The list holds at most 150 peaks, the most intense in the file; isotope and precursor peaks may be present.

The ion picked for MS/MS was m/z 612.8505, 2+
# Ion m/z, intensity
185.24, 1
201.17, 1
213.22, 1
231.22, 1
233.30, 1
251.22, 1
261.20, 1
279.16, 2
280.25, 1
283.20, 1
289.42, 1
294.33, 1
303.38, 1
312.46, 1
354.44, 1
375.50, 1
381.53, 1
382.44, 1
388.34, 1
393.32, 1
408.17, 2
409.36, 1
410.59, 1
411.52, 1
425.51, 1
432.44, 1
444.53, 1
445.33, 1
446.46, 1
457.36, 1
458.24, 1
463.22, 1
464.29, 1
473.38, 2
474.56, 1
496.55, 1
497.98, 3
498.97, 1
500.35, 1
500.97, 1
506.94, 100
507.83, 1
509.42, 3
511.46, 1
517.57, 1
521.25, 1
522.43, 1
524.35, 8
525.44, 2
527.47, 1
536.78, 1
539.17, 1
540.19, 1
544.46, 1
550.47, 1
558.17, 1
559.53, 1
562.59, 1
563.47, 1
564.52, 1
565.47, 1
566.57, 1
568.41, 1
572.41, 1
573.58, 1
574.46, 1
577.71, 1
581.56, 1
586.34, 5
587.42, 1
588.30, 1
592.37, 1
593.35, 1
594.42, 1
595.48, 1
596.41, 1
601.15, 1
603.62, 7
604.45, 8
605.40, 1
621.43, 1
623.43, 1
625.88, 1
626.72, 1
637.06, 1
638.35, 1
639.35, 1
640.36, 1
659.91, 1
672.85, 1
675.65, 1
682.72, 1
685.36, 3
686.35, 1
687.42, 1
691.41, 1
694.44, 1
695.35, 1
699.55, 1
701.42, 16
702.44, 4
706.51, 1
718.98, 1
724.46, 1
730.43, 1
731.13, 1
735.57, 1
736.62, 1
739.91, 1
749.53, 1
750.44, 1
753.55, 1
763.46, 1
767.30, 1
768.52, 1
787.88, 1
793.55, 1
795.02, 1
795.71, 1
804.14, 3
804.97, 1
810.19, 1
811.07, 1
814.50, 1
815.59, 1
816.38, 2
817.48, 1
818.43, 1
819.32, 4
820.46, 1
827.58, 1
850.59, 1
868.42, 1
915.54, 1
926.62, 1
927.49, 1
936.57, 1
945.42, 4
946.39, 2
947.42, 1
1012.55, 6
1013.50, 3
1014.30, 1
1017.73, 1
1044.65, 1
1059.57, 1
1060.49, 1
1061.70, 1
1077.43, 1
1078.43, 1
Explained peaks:
497.98  y9-H2O++
506.94  y9++
524.35  b5
525.44  b5 13C
586.34  y5-H2O
587.42  y5-H2O 13C
701.42  y6
702.44  y6 13C
1012.55  y9
1013.50  y9 13C
Best hit: VLPTLPSEVNR (very likely, 90%)
Formula: C54H93N15O17; Precursor mass error: -0.8 ppm; Intensity explained: 59%; Backbone bonds with an ion: 2 of 10; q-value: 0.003; Order taken from the database: V1-L2, P3-L5, P6-R11

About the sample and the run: Species listed for the study: Bathymodiolus thermophilus and Bathymodiolus azoricus. Conditions of this sample: material: gill tissue. Enzymatic digestion was performed using trypsin. Expect fragment mass errors of up to 0.5 m/z.